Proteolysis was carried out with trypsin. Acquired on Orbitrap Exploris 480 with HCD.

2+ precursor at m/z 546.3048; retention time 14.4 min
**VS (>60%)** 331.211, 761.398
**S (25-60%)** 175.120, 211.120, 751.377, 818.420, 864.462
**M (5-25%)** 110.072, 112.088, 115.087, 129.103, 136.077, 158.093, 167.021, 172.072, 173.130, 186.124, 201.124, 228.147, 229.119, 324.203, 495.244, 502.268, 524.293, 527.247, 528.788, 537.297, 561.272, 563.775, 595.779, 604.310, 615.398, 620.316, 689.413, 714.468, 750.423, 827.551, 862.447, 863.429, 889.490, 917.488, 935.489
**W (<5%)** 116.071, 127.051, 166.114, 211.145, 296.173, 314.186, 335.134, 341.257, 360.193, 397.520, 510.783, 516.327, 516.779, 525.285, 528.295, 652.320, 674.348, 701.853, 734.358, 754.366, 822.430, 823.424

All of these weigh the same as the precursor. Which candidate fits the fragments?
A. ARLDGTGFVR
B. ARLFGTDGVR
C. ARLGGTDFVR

Option B: ARLFGTDGVR. Per candidate, the matched b and y ions number 7 for A, 10 for B and 7 for C.

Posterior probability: 99%
Fragment annotation:
175.120  y1
331.211  y3
604.310  y6
751.377  y7
864.462  y8
510.783  y9 2+
228.147  b2
761.398  b7
818.420  b8
917.488  b9
158.093  y1-NH3
314.186  y3-NH3
502.268  y9-NH3 2+
211.120  b2-NH3
324.203  b3-NH3
528.295  b5-NH3
889.490  a9
537.297  p-H2O 2+
112.088  imm R-NH3